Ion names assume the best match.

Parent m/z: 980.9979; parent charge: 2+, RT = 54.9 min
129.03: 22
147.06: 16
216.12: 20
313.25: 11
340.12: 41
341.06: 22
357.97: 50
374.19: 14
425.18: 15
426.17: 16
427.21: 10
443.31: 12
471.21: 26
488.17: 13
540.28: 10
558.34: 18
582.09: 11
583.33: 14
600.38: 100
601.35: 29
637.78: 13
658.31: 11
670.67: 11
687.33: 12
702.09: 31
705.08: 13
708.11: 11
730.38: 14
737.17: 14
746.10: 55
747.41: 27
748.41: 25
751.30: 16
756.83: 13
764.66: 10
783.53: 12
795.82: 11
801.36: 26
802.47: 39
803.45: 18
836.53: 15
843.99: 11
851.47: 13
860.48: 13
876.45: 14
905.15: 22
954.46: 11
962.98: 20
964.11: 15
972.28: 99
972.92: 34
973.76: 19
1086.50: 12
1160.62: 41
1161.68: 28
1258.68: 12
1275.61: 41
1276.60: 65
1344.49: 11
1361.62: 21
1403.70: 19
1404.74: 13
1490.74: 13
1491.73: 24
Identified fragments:
y(1)	147.06
y(3)	374.19
y(5)	600.38
y(6)	747.41
y(7)	876.45
y(10)	1160.62
y(11)	1275.61
y(12)	1403.70
y(13)	1490.74
y(13)^2+	746.10
y(14)^2+	802.47
b(3)	357.97
b(4)	471.21
b(5)	558.34
b(7)	801.36
b(12)	1361.62
y(1)-18	129.03
y(5)-17	583.33
y(6)-17	730.38
y(9)-17	1086.50
b(3)-18	340.12
b(5)-18	540.28
a(4)	443.31
a(6)	658.31
parent-18^2+	972.28
parent-17^2+	972.92
y(5) isotope	601.35
y(10) isotope	1161.68
y(12) isotope	1404.74
Peptide: ELDISKN[Deamidated]GVQEFPENIK
P(correct): 0.98
PTMs: deamidation on N7
Calculated monoisotopic mass: 1959.9789 Da
Explained intensity: 60%
Bonds covered: 10 of 16
Taxon: Homo sapiens
Order not fixed by the main ion series: E1-D3, G8-Q10, P13-E14, N15-I16

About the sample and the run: The biological material was derived from Homo sapiens. Recorded for this sample: strain: HEK293T; material: cells; treatment: biotin; extract: streptavidin pull-down of biotinylated proteins. The digesting enzyme was trypsin. Which instrument and fragmentation? Orbitrap Fusion and HCD. Low-resolution MS/MS; allow 0.5 m/z on fragment masses.